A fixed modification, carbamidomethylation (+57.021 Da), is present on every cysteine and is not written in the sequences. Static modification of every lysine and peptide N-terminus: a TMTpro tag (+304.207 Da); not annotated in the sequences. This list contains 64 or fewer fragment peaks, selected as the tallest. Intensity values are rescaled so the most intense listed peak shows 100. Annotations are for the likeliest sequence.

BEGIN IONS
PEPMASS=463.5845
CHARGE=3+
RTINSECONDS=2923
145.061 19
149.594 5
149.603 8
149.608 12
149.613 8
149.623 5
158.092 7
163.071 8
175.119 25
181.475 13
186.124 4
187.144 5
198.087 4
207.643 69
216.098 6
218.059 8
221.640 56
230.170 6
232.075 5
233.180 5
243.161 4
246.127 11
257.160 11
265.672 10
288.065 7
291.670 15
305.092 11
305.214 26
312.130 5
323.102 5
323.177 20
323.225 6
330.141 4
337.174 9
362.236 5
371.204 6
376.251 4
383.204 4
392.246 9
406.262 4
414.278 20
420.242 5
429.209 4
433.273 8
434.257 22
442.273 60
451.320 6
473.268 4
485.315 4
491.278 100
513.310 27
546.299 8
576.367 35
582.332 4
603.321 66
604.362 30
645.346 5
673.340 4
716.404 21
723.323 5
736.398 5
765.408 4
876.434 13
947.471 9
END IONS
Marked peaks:
y6	603.321
b1	442.273
b1^2	221.640
b2	513.310
cleaved tag	305.214
y1	175.119
y7	716.404
a1	414.278
y8	876.434
b2^2	257.160
y9	947.471
b3^2	337.174
y5	546.299
y1-NH3	158.092
int(GGT)	216.098
y3-NH3	371.204
a3	645.346
a2	485.315
int(GGT-H2O)	198.087
b3	673.340
int(GGTN)	330.141
Proposed sequence: HACIGGTNVR
Reliability: 0.99
Monoisotopic mass: 1387.7315 Da | Precursor mass error: +0.1 ppm | Intensity explained: 42% | Cleavages seen: 6 of 9 | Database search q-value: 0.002

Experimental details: The study's record names Homo sapiens and Mus musculus. Conditions of this sample: run type: fraction series; material: hippocampus; tmt channels: wild type and Crbn knockout mice (4 each); fraction: 7. Protein cleavage by trypsin. Recorded with HCD fragmentation (instrument: Orbitrap Eclipse).